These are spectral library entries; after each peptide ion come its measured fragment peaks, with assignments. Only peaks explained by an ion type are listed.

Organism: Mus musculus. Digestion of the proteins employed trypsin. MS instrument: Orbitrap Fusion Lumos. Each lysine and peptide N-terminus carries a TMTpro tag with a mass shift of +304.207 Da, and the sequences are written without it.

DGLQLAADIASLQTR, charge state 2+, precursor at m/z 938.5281
add_peak(175.119, 26) [y1]
add_peak(242.150, 6) [int(LQ)]
add_peak(305.215, 16) [whole tag]
add_peak(387.197, 5) [y3-NH3]
add_peak(420.242, 29) [b1]
add_peak(477.263, 14) [b2]
add_peak(562.353, 8) [a3]
add_peak(590.347, 20) [b3]
add_peak(675.378, 10) [y6]
add_peak(718.407, 25) [b4]
add_peak(788.464, 100) [y7]
add_peak(831.492, 12) [b5]
add_peak(902.528, 13) [b6]
add_peak(903.490, 10) [y8]
add_peak(973.561, 7) [b7]
add_peak(974.532, 13) [y9]
add_peak(1045.564, 29) [y10]
add_peak(1088.593, 25) [b8]
add_peak(1158.652, 18) [y11]
add_peak(1272.713, 6) [b10]
add_peak(1286.712, 13) [y12]
add_peak(1456.812, 63) [y14]
Conf.: 99%

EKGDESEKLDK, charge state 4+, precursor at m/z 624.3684
add_peak(305.214, 48) [whole tag]
add_peak(434.257, 28) [b1]
add_peak(451.320, 100) [y1]
add_peak(566.347, 38) [y2]
add_peak(679.430, 27) [y3]
add_peak(866.559, 11) [b2]
add_peak(1038.608, 55) [b4]
add_peak(1111.732, 15) [y4]
add_peak(1167.653, 18) [b5]
add_peak(1254.680, 7) [b6]
add_peak(1327.803, 14) [y6]
add_peak(1383.725, 18) [b7]
add_peak(1456.848, 26) [y7]
add_peak(1628.898, 10) [y9]
add_peak(1816.013, 7) [b8]
add_peak(2044.132, 35) [b10]
add_peak(2061.202, 8) [y10]
Conf.: 99%